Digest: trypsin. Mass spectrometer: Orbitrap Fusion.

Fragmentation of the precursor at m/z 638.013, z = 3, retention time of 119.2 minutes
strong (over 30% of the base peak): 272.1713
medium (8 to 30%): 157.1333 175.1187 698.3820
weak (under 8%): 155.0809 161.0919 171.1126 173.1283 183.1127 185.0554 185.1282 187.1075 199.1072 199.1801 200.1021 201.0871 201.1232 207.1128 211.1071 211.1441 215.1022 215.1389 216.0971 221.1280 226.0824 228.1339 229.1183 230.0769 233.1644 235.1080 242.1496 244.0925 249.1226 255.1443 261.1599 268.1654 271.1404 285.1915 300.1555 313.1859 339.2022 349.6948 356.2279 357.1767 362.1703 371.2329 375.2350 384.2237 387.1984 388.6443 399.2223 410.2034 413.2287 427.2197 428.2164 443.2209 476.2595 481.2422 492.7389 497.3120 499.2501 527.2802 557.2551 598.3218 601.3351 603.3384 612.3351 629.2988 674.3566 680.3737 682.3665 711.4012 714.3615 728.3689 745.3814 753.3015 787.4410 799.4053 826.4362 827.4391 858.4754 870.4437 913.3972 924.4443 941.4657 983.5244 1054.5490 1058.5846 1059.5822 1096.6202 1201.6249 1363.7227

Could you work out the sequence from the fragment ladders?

The precursor is at m/z 638.013, its charge is 3+, and its neutral mass is 1911.017 Da.

Reading the y ions from the C-terminus, with water plus a proton (19.018) as the start:
y1 175.1187: +156.1009 = R
y2 272.1713: +97.0526 = P
y3 387.1984: +115.0271 = D
y5 601.3351: +214.1367 = a gap that may be L/I + T (this step gives no order)
y6 698.3820: +97.0469 = P
y8 941.4657: +243.0837 = a gap that may be D + Q, or E + N, or G + W (this step gives no order)
y9 1054.5490: +113.0833 = L/I
y10 1201.6249: +147.0759 = F
From the final y ion to the whole peptide (MH+): 710.40 = a gap, left open

b ladder, read from the N-terminal end, beginning with a proton (1.007):
b2 185.1282: +184.1209 = a gap that may be A + L/I (this step gives no order)
b3 242.1496: +57.0214 = G
b4 313.1859: +71.0363 = A
b5 384.2237: +71.0378 = A
b6 497.3120: +113.0883 = L/I
b7 612.3351: +115.0231 = D
b8 711.4012: +99.0661 = V
b9 858.4754: +147.0742 = F

Result: (184.1209 Da)GAALDVFL(243.0837 Da)P(214.1367 Da)DPR, incomplete where a mass is shown. L stands for leucine or isoleucine, which have the same mass.

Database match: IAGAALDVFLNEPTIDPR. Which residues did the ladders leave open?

Gap 184.1209 -> IA (184.121)
Gap 243.0837 -> NE (243.086)
Gap 214.1367 -> TI (214.132)
Calculated mass 1911.010 Da; observed 1911.017 Da.

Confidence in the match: 0.99
Peak identities: {"175.1187": "y1", "272.1713": "y2", "387.1984": "y3", "601.3351": "y5", "698.3820": "y6", "349.6948": "y6++", "941.4657": "y8", "1054.5490": "y9", "1201.6249": "y10", "185.1282": "b2", "242.1496": "b3", "313.1859": "b4", "384.2237": "b5", "497.3120": "b6", "612.3351": "b7", "711.4012": "b8", "858.4754": "b9", "255.1443": "y2-NH3", "680.3737": "y6-H2O", "924.4443": "y8-NH3", "157.1333": "a2", "285.1915": "a4", "356.2279": "a5", "171.1126": "int(PT-CO)", "187.1075": "int(DV-CO)", "199.1072": "int(PT)", "200.1021": "int(AGA)", "201.1232": "int(LD-CO)", "215.1022": "int(DV)", "215.1389": "int(TI)", "216.0971": "int(NE-CO)", "226.0824": "int(NE-H2O)", "228.1339": "int(LN)", "229.1183": "int(LD)", "233.1644": "int(FL-CO)", "244.0925": "int(NE)", "261.1599": "int(FL)", "271.1404": "int(AGAA)", "300.1555": "int(ALD)", "357.1767": "int(LNE)", "362.1703": "int(DVF)", "399.2223": "int(ALDV)", "427.2197": "int(PTID)"}